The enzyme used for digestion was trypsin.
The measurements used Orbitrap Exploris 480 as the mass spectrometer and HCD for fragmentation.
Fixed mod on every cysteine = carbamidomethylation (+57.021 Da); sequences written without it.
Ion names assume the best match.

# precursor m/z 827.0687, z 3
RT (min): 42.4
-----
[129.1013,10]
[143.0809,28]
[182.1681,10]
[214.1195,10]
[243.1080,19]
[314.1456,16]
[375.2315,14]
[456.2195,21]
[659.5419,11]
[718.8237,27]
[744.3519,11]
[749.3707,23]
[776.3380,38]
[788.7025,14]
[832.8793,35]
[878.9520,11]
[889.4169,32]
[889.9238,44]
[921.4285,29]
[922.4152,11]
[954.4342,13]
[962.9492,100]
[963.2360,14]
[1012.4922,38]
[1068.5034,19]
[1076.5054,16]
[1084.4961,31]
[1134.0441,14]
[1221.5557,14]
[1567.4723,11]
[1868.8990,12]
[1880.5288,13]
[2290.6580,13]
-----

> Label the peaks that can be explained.
b2 at 143.0809, b3 at 214.1195, int. NQ at 243.1080, int. ANQ at 314.1456, y3 at 375.2315, b5 at 456.2195, y14++ at 718.8237, y7 at 749.3707, y15++ at 776.3380, y16++ at 832.8793, y17++ at 889.4169, y17++ isotope at 889.9238, y9 at 921.4285, y18-NH3++ at 954.4342, y18++ at 962.9492, y19++ at 1012.4922, y20++ at 1076.5054, y10 at 1084.4961, y11 at 1221.5557

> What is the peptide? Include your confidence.
AAANQVFLLDSGAHYGDGTTDVTR (confidence 99%)